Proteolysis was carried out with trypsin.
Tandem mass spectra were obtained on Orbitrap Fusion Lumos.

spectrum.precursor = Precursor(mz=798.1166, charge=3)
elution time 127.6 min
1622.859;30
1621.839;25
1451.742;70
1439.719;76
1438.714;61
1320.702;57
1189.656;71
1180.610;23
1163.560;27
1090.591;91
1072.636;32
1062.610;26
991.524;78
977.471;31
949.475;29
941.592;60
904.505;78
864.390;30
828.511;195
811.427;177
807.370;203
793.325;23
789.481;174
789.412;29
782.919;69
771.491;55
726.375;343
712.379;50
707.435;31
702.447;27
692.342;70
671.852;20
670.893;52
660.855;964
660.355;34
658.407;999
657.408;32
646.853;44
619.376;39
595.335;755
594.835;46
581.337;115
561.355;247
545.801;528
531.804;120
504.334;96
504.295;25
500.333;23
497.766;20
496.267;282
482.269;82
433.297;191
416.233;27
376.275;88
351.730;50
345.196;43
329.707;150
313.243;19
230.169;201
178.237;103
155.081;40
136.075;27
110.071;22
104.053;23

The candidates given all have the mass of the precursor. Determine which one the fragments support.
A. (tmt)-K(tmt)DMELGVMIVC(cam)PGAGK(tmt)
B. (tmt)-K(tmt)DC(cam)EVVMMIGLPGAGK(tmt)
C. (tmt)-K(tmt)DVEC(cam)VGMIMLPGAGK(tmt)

It's B: (tmt)-K(tmt)DC(cam)EVVMMIGLPGAGK(tmt).

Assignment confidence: very high
Fragment assignments: y5 at 658.407, b7 2+ at 660.855, b6 2+ at 595.335, b5 2+ at 545.801, b8 2+ at 726.375, b4 2+ at 496.267, y4 at 561.355, whole tag at 230.169, y7 at 828.511, y2 at 433.297, b10 2+ at 811.427, y5 2+ at 329.707, y3 at 504.334, b5 at 1090.591, y1 at 376.275, b4 at 991.524, b6 at 1189.656, b8 at 1451.742, b9 2+ at 782.919, y8 at 941.592, b7 at 1320.702, y6 at 771.491, b2 2+ at 351.730, int(PG) at 155.081, y9 at 1072.636, b2 at 702.447, b10 at 1621.839, imm(M) at 104.053